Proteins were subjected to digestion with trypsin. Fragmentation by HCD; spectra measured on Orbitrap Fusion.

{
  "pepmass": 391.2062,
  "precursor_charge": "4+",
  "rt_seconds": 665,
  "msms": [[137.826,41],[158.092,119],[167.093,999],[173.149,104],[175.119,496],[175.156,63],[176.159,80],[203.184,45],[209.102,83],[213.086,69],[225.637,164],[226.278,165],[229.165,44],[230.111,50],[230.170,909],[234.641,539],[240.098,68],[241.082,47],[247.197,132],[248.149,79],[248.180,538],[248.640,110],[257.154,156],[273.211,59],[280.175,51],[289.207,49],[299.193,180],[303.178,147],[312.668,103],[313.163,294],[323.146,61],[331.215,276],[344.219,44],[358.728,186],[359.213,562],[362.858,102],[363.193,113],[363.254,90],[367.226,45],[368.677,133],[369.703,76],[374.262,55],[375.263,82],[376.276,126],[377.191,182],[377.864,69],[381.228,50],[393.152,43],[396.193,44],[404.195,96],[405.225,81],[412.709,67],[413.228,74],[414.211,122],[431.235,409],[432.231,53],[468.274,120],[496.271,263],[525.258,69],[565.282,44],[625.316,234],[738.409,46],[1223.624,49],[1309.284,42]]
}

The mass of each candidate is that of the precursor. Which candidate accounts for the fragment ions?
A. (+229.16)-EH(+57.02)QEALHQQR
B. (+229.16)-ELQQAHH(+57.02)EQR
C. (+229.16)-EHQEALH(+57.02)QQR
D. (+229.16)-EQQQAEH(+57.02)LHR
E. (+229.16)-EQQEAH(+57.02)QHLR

Choice C, (+229.16)-EHQEALH(+57.02)QQR.

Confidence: 0.90
Fragment assignments:
158.092,y(1)-NH3
175.119,y(1)
230.170,tag ion
248.640,b(2)^2
303.178,y(2)
312.668,b(3)^2
313.163,y(4)^2
323.146,internal-H(+57.02)Q
331.215,a(1)
359.213,b(1)
368.677,b(4)-NH3^2
369.703,y(5)^2
377.191,b(4)^2
377.864,b(7)^3
404.195,b(5)-NH3^2
405.225,y(6)^2
412.709,b(5)^2
413.228,y(3)-H2O
414.211,y(3)-NH3
431.235,y(3)
468.274,a(2)
496.271,b(2)
525.258,y(8)-NH3^2
625.316,y(4)
738.409,y(5)